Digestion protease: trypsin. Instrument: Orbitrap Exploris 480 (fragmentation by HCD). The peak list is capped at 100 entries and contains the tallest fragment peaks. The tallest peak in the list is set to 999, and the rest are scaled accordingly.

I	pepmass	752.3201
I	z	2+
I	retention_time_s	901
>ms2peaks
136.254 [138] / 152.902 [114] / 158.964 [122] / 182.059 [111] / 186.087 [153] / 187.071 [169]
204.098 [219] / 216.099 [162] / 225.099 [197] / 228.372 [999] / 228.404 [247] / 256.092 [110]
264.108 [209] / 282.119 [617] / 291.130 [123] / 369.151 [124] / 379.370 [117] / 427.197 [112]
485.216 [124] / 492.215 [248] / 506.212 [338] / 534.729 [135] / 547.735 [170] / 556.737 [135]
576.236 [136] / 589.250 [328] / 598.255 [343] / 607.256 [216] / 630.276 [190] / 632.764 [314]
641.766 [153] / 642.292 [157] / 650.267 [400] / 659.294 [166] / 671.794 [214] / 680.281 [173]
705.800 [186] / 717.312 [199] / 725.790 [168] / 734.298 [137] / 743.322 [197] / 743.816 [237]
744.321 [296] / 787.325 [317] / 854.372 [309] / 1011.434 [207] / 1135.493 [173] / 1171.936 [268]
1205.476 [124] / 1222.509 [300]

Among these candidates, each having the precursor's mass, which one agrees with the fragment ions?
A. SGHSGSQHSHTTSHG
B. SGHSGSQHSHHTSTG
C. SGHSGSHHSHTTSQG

Choice C, SGHSGSHHSHTTSQG. b and y ions matched: 5 for A, 5 for B and 16 for C.

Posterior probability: 0.99
Matched peaks: 282.119: b(3); 650.267: b(7); 598.255: b(12)-H2O²⁺; 506.212: b(10)²⁺; 787.325: b(8); 854.372: y(8); 1222.509: y(12); 744.321: parent-NH3²⁺ isotope; 743.816: parent-NH3²⁺; 204.098: y(2); 607.256: b(12)²⁺; 264.108: b(3)-H2O; 1011.434: b(10); 717.312: y(7); 743.322: parent-H2O²⁺; 225.099: internal-HS; 630.276: y(6); 705.800: b(14)-H2O²⁺; 680.281: y(13)²⁺; 1135.493: y(11); 547.735: b(11)-H2O²⁺; 187.071: y(2)-NH3; 216.099: internal-SQ; 186.087: y(2)-H2O; 641.766: b(13)-H2O²⁺; 556.737: b(11)²⁺; 1205.476: y(12)-NH3; 369.151: b(4); 291.130: y(3)